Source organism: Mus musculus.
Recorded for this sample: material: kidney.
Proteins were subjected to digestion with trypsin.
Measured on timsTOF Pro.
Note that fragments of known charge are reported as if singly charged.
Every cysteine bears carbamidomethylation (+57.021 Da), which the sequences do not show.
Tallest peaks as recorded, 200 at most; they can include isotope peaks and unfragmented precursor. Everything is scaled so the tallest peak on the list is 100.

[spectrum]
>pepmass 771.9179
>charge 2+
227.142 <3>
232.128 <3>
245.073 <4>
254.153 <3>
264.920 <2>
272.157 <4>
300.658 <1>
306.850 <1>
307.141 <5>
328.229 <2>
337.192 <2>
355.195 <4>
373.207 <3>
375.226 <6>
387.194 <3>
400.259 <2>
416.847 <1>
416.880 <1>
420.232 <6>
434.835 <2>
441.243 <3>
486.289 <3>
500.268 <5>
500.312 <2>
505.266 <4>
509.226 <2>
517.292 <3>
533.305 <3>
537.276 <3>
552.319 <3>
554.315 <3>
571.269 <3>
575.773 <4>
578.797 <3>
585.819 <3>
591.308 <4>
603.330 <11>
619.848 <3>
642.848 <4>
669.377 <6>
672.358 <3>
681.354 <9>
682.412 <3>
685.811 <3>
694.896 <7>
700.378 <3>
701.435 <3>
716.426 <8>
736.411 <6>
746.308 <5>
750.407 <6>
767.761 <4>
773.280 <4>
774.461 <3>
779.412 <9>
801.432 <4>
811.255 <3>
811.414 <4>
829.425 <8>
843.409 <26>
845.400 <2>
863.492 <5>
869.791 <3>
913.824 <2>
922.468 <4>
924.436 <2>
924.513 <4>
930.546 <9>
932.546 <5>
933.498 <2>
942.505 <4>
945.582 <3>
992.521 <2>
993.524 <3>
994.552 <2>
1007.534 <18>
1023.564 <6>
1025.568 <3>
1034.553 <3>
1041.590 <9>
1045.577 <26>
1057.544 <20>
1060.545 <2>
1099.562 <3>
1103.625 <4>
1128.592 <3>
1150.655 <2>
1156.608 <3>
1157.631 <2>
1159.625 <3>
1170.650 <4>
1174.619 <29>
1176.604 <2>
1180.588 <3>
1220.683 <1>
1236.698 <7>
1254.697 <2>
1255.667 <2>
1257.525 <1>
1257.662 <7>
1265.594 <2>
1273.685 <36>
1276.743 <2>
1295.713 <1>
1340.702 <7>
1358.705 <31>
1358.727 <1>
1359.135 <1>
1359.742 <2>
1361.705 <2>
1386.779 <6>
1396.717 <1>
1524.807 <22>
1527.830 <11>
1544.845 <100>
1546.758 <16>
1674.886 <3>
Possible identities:
* AITSLK[hydroxyisobutyryl]YM[Oxidation]LLCK (0.90)
Modifications: hydroxyisobutyrylation on K6 and oxidation on M8 | Formula: C69H119N15O20S2 | Theoretical neutral mass: 1541.8197 Da | Precursor mass error: +1.0 ppm | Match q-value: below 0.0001 | Source protein: 26S proteasome non-ATPase regulatory subunit 11 (Psmd11, Q8BG32) | Species: Mus musculus | Observed mass: 1541.821 Da
Labelled peaks:
  307.141 y2
  420.232 y3
  533.305 y4
  843.409 y6
  1057.544 y7
  1170.650 y8
  585.819 y8 2+
  1257.662 y9
  1358.705 y10
  736.411 y11 2+
  373.207 b4
  486.289 b5
  863.492 b7
  1236.698 b10
  1396.717 b11
  779.412 y6-CH4SO
  1340.702 y10-H2O
  355.195 b4-H2O
  682.412 b6-H2O
  992.521 b8-H2O
  537.276 internal-YM[Oxidation]LL